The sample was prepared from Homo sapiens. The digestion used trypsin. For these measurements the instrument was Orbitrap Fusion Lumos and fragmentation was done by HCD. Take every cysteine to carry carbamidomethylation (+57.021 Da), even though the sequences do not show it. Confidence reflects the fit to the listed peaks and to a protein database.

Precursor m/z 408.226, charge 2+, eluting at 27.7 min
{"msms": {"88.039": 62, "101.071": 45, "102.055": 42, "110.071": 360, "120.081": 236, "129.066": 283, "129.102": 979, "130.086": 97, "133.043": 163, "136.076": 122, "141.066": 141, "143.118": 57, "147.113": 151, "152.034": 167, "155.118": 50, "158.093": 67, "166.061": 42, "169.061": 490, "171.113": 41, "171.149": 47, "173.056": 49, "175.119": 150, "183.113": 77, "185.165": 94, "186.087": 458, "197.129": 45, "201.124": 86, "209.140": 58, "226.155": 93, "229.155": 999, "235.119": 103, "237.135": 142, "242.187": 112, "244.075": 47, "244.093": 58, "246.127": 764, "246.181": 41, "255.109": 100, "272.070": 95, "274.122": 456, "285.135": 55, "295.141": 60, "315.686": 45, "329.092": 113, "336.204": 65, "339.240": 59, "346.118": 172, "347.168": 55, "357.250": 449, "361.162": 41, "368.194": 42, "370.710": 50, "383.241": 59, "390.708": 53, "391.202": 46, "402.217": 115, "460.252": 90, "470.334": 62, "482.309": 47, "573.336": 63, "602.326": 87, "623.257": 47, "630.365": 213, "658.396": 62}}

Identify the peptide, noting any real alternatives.
GQCIKPL
Estimated probability: 90%
Next best: n/a

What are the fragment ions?
101.071 (imm. Q), 133.043 (imm. C(cam)), 158.093 (a(2)), 169.061 (b(2)-NH3), 186.087 (b(2)), 229.155 (y(2)), 315.686 (y(5)++), 329.092 (b(3)-NH3), 339.240 (y(3)-H2O), 346.118 (b(3)), 357.250 (y(3)), 402.217 (internal-CIK), 470.334 (y(4)), 630.365 (y(5))

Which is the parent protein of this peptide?
Fibrillin-1 (FBN1, P35555), residues 668 to 674.

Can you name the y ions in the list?
y2, y3, y4 and y5.

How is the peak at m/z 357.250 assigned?
The ion at m/z 357.250 is y(3), corresponding to the last 3 residues (KPL), charge 1+.